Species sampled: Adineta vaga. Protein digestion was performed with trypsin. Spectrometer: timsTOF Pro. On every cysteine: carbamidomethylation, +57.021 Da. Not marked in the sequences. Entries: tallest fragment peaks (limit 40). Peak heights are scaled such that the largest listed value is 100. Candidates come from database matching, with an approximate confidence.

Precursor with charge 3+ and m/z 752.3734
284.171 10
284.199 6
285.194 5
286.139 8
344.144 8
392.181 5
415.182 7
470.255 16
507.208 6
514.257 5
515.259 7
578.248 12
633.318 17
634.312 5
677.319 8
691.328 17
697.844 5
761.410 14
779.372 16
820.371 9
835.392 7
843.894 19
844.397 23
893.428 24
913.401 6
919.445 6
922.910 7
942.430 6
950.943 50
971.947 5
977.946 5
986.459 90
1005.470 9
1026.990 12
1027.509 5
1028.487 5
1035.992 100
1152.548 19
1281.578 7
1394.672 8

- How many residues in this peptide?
  Peptide length = 18 residues.

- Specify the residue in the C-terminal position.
  K (lysine).

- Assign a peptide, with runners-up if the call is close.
    AIVADVEYLEFEDKYWHK - 99%

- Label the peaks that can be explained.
  y2+ (284.171), y4+ (633.318), y5+ (761.410), y7+ (1005.470), y8+ (1152.548), y9+ (1281.578), y10+ (1394.672), y10++ (697.844), y11++ (779.372), y12++ (843.894), y14++ (950.943), y16++ (1035.992), b3+ (284.199), b5+ (470.255), b15++ (893.428), b16++ (986.459), y12-NH3++ (835.392), y14-NH3++ (942.430), y16-H2O++ (1026.990), b16-NH3++ (977.946), int(VAD) (286.139), int(DVE) (344.144), int(VEY) (392.181), int(ADVE) (415.182), int(DVEY) (507.208), y12++ iso1 (844.397)

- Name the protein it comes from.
  LIM zinc-binding domain-containing protein (IZO911_LOCUS33850, A0A818LYD8, Adineta steineri), residues 158 to 175; the same sequence is also encoded elsewhere (other genes: 4).

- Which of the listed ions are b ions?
  b3, b5, b15 and b16.

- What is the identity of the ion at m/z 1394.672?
  m/z 1394.672 is assigned as y10+, that is, the last 10 residues (LEFEDKYWHK), charge 1+.

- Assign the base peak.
  Assignment for m/z 1035.992: y16++, i.e. the last 16 residues (VADVEYLEFEDKYWHK), charge 2+.